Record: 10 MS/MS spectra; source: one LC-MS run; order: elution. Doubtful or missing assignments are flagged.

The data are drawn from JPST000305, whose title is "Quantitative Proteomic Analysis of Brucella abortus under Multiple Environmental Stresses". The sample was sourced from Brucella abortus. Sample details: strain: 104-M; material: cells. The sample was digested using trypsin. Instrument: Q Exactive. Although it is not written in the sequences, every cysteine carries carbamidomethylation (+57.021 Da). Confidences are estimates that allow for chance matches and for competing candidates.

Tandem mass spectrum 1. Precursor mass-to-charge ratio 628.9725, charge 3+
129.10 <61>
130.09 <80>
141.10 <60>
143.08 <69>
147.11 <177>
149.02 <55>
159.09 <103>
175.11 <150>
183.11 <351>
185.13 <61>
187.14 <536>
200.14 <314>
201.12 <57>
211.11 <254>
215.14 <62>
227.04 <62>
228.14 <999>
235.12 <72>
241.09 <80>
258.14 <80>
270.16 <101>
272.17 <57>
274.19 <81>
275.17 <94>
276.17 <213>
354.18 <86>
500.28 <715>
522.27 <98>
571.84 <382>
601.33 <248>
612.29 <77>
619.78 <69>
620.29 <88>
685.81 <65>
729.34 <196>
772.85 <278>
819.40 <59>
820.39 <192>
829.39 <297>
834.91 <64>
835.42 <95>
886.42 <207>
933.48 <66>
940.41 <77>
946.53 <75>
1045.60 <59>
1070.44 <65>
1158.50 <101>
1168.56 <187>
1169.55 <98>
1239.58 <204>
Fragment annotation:
129.10	y1-H2O
130.09	y1-NH3
147.11	y1
183.11	internal LS-H2O
187.14	internal TL-CO
200.14	a2
201.12	internal LS
211.11	b2-NH3
215.14	internal TL
228.14	b2
258.14	y2-NH3
275.17	y2
354.18	internal PQQ
500.28	y4
601.33	y5
620.29	y11++
685.81	y12++
729.34	y13++
772.85	y14++
820.39	y15-H2O++
829.39	y15++
886.42	y16++
1070.44	b10
1168.56	y10
1239.58	y11
Top hit: LNLSSMASDETLTPQQK plus a sodium ion in place of a proton (+21.982 Da), site not determined, probability 90%
Species: Brucella abortus | Precursor neutral mass: 1883.896 Da

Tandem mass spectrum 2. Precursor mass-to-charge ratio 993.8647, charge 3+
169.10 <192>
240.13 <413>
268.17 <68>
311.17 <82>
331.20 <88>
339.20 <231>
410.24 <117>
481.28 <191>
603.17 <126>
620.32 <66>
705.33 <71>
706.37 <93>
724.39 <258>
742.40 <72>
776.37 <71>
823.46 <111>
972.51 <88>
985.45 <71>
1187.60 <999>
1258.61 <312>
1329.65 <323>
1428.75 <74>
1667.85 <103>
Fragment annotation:
169.10	internal PA
240.13	internal APA
268.17	internal PAV
311.17	internal APAA
331.20	y3
339.20	internal PAVA
410.24	b4-H2O
481.28	b5-H2O
705.33	y7
724.39	b8-H2O
742.40	b8
776.37	y8
823.46	b9-H2O
972.51	b10
1187.60	y13
1258.61	y14
1329.65	y15
1428.75	y16
1667.85	y19
Top hit: VTVQAAATVMPAVAPAAVAAPAAATASASEPSK via the M+2 peak, probability 90%
Monoisotopic mass: 2976.5590 Da | Species: Brucella abortus | Precursor neutral mass: 2978.572 Da (M+2 peak)

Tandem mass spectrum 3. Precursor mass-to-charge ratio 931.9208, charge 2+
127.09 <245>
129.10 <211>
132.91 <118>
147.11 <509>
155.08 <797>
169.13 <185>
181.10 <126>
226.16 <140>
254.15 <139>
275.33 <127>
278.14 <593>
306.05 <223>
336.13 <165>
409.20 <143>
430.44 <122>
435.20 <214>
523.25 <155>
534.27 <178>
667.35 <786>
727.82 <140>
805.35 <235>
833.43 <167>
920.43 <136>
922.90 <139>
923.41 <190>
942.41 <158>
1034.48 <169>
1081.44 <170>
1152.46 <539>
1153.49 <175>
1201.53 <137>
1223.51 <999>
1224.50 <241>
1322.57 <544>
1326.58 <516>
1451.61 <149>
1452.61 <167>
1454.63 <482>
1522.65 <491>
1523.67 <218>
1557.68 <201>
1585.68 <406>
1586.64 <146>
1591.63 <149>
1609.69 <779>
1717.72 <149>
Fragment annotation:
127.09	a2
129.10	y1-H2O
147.11	y1
155.08	b2
226.16	a3
254.15	b3
409.20	y3
523.25	b6-H2O
805.35	y14++
922.90	precursor-H2O++
923.41	precursor-NH3++
1034.48	b11
1081.44	y8
1152.46	y9
1223.51	y10
1322.57	y11
1326.58	b13
1451.61	y12
1452.61	y12 iso1
1454.63	b14
1522.65	y13
1557.68	a15
1585.68	b15
1609.69	y14
Top hit: GPVSAEVAATEYEQMMK + a sodium ion in place of a proton (+21.982 Da) (site open), probability 90%
Species: Brucella abortus | Precursor neutral mass: 1861.827 Da

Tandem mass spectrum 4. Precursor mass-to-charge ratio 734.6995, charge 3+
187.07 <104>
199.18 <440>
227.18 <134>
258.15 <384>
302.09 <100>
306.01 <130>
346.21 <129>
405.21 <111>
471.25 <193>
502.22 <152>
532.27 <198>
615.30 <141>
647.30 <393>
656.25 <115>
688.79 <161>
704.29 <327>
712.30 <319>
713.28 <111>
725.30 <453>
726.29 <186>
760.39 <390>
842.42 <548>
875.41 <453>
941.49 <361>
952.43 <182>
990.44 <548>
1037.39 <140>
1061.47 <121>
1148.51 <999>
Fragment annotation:
187.07	internal AD
199.18	a2
227.18	b2
258.15	y2-NH3
346.21	y3
532.27	y5
615.30	b6
647.30	y6
760.39	y7
842.42	b8
875.41	y8
941.49	b9
990.44	y9
1061.47	y10
1148.51	y11
Top hit: IIN(+0.98)ESGLNVISADDLDDAAQK, probability 80%; alternatively IINESGLN(+0.98)VISADDLDDAAQK, probability 10%
Species: Brucella abortus | Precursor neutral mass: 2201.077 Da

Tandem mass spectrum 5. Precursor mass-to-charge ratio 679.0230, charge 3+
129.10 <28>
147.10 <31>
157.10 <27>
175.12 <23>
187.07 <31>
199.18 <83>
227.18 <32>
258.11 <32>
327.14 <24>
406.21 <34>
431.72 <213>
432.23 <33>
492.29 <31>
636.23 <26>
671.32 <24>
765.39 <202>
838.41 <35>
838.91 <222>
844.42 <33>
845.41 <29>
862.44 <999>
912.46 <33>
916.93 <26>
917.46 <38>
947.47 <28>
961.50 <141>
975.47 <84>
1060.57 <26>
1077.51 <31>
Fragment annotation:
175.12	y1
187.07	internal GE
199.18	a2
227.18	b2
431.72	y8++
492.29	y4
765.39	y7
844.42	y8-H2O
845.41	y8-NH3
862.44	y8
961.50	y9
975.47	b10
1060.57	y10
Top hit: LLAGGN(+0.98)GYDLVVPSGEFLGR, probability 90%
Monoisotopic mass: 2034.0422 Da | Mass error: +2.4 ppm | Species: Brucella abortus | Precursor neutral mass: 2034.047 Da

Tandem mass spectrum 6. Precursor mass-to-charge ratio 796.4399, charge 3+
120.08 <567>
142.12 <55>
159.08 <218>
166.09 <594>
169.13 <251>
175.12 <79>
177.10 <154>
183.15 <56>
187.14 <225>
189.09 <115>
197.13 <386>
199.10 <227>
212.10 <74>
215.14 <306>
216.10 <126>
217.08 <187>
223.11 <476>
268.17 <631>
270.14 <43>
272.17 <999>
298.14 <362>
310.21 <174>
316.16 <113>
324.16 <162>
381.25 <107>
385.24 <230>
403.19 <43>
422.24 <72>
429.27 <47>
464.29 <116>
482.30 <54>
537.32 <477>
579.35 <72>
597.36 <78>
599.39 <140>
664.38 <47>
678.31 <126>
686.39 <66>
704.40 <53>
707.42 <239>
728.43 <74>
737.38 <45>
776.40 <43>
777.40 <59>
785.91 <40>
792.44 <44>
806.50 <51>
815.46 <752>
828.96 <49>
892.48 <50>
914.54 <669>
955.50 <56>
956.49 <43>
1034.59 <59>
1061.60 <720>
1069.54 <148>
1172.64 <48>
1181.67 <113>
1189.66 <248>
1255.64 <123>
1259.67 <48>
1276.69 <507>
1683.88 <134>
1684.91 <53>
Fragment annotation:
120.08	immonium F
166.09	y1
187.14	a2
197.13	b2-H2O
215.14	b2
223.11	y2
268.17	internal PVA
310.21	b3-H2O
324.16	y3
381.25	internal IPVA
422.24	internal PNPI
429.27	b4
482.30	internal PVALT
597.36	b6-H2O
686.39	y7-H2O
704.40	y7
737.38	b13++
777.40	b14-NH3++
785.91	b14++
892.48	b8
914.54	y9
Top hit: LTLTSVNYQNKPNPIPVALTGF, probability 90%
Monoisotopic mass: 2386.2896 Da | Mass error: +3.4 ppm | Species: Brucella abortus | Precursor neutral mass: 2386.298 Da

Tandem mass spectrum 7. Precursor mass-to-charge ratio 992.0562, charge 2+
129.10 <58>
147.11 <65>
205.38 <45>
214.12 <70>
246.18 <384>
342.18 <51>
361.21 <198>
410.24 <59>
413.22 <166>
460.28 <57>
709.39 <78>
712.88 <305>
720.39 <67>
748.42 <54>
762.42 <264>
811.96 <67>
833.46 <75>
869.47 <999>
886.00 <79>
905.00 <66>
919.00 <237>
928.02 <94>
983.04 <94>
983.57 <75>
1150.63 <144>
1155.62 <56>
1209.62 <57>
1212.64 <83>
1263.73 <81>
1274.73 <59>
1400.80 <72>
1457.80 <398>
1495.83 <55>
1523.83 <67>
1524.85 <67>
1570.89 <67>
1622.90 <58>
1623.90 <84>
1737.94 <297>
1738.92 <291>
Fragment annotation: none
Top hit: no reliable match
Precursor neutral mass: 1982.098 Da

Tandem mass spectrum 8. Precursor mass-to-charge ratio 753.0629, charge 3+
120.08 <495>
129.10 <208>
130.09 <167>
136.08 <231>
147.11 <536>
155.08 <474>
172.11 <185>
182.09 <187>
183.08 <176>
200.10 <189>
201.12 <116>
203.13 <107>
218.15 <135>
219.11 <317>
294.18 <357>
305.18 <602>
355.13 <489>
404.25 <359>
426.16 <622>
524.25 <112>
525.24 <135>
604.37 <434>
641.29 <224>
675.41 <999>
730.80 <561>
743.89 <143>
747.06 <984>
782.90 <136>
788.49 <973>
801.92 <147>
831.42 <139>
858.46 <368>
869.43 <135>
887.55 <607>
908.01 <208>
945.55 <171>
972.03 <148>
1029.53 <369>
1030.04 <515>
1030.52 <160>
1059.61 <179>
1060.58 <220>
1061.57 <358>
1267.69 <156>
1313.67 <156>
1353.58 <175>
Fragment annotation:
129.10	y1-H2O
130.09	y1-NH3
136.08	immonium Y
172.11	a2
182.09	b2-H2O
183.08	b2-NH3
200.10	b2
201.12	y2-NH3
218.15	y2
305.18	y3
355.13	b4-NH3
404.25	y4
426.16	b5-NH3
524.25	b6-H2O
525.24	b6-NH3
604.37	y6
675.41	y7
747.06	precursor-H2O+++
788.49	y8
801.92	y16++
858.46	y17++
887.55	y9
908.01	y18++
972.03	y20++
1029.53	y21++
1030.04	y21++ iso1
1267.69	y13
1353.58	b14-NH3
Top hit: QADGAVLATYGETAVLATVVSAK + a sodium ion in place of a proton (+21.982 Da) (site open), probability 90%
Species: Brucella abortus | Precursor neutral mass: 2256.167 Da

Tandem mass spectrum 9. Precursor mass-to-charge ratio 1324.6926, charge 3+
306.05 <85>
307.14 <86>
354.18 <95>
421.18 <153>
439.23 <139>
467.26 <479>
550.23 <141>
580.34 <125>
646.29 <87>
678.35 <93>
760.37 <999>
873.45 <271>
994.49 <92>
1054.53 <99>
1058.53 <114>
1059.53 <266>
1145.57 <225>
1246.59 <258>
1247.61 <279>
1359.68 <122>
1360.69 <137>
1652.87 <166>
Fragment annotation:
307.14	y2
421.18	y3
439.23	internal PQAAA
467.26	b5-H2O
550.23	y4
580.34	b6-H2O
646.29	y5-NH3
760.37	y6
873.45	y7
1058.53	y9
1059.53	y9 iso1
1145.57	y10
1246.59	y11
1359.68	y12
1360.69	y12 iso1
Top hit: NLGISIPQAAAPAANYVPFAQSDSLLLTSGQLPLENCK via the M+3 peak, probability 60%
Precursor neutral mass: 3971.056 Da (M+3 peak)

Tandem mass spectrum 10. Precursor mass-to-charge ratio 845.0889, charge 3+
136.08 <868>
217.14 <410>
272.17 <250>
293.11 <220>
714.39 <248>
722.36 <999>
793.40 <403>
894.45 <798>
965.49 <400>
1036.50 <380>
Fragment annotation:
136.08	immonium Y
272.17	y2
293.11	internal YE
722.36	y5
793.40	y6
894.45	y7
965.49	y8
1036.50	y9
Top hit: M(+15.99)ITDGLVDAGLTYEAATAYWTPR via the M+2 peak, probability 90%
Monoisotopic mass: 2530.2050 Da | Species: Brucella abortus | Precursor neutral mass: 2532.245 Da (M+2 peak)